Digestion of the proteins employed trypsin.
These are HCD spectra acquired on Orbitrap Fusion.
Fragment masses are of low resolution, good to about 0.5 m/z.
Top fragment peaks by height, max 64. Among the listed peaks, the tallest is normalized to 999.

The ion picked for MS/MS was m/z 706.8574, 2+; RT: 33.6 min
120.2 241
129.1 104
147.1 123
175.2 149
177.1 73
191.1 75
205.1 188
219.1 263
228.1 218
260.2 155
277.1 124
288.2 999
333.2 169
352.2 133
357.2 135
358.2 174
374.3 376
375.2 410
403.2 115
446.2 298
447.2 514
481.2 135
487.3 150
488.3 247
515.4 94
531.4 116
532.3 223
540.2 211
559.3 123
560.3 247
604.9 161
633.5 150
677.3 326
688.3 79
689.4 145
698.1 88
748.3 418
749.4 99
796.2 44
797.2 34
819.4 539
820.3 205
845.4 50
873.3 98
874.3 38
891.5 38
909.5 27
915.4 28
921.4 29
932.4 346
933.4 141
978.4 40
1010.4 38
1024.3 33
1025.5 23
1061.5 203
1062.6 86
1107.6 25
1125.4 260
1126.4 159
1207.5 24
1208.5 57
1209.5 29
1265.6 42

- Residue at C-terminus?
  Arginine, R.

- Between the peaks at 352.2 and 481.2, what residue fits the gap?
  They sit 129.0 apart, and that matches glutamate (E) (residue mass 129.0).

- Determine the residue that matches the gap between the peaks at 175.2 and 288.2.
  The separation is 113.0, consistent with leucine or isoleucine (L/I) at residue mass 113.1.

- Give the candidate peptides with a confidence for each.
  FGFELAAHHDLR (prob. 99%)

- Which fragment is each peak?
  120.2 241 unknown
129.1 104 unknown
147.1 123 unknown
175.2 149 y1+
177.1 73 a2+
191.1 75 unknown
205.1 188 b2+
219.1 263 unknown
228.1 218 unknown
260.2 155 unknown
277.1 124 unknown
288.2 999 y2+
333.2 169 unknown
352.2 133 b3+
357.2 135 unknown
358.2 174 unknown
374.3 376 unknown
375.2 410 unknown
403.2 115 y3+
446.2 298 unknown
447.2 514 unknown
481.2 135 b4+
487.3 150 unknown
488.3 247 unknown
515.4 94 unknown
531.4 116 y9++
532.3 223 unknown
540.2 211 y4+
559.3 123 unknown
560.3 247 unknown
604.9 161 y10++
633.5 150 y11++
677.3 326 y5+
688.3 79 unknown
689.4 145 unknown
698.1 88 parent-H2O++
748.3 418 y6+
749.4 99 y6+ M+1
796.2 44 unknown
797.2 34 unknown
819.4 539 y7+
820.3 205 y7+ M+1
845.4 50 a8+
873.3 98 b8+
874.3 38 b8+ M+1
891.5 38 unknown
909.5 27 unknown
915.4 28 y8-NH3+
921.4 29 unknown
932.4 346 y8+
933.4 141 y8+ M+1
978.4 40 unknown
1010.4 38 b9+
1024.3 33 unknown
1025.5 23 unknown
1061.5 203 y9+
1062.6 86 y9+ M+1
1107.6 25 b10-H2O+
1125.4 260 b10+
1126.4 159 b10+ M+1
1207.5 24 unknown
1208.5 57 y10+
1209.5 29 y10+ M+1
1265.6 42 y11+